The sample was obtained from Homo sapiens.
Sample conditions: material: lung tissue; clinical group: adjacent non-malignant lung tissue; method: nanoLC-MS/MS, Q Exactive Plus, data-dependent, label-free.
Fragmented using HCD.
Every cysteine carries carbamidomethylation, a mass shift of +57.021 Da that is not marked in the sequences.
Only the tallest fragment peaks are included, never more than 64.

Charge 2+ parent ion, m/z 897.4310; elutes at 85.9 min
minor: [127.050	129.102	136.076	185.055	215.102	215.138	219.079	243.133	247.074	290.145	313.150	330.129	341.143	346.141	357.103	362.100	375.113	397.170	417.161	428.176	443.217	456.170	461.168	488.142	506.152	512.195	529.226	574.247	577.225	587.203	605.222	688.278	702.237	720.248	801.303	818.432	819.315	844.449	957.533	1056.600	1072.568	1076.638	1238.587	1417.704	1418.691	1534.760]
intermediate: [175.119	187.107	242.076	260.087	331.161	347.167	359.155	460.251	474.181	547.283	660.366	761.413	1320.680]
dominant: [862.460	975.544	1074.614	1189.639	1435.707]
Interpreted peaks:
127.050,b2-H2O
175.119,y1
187.107,internal DV-CO
215.102,internal DV
215.138,internal LT
219.079,internal DM-CO
242.076,b3-H2O
247.074,internal DM
260.087,b3
290.145,y2
330.129,internal DVD
331.161,a4
341.143,b4-H2O
346.141,internal VDM
347.167,y3
359.155,b4
362.100,internal DMD
417.161,internal SDVD
456.170,b5-H2O
460.251,y4
461.168,internal DVDM
474.181,b5
547.283,y5
577.225,a6
605.222,b6
660.366,y6
702.237,b7-H2O
720.248,b7
761.413,y7
801.303,b8-H2O
819.315,b8
844.449,y8-H2O
862.460,y8
957.533,y9-H2O
975.544,y9
1056.600,y10-H2O
1074.614,y10
1189.639,y11
1320.680,y12
1417.704,y13-H2O
1418.691,y13-NH3
1435.707,y13
What it could be:
  GSDVDMDVLTTLSLGDR 0.99
PTMs: none
Precursor error: -2.1 ppm
Explained intensity: 90%
From protein: Collagen alpha-2(VI) chain (COL6A2, P12110)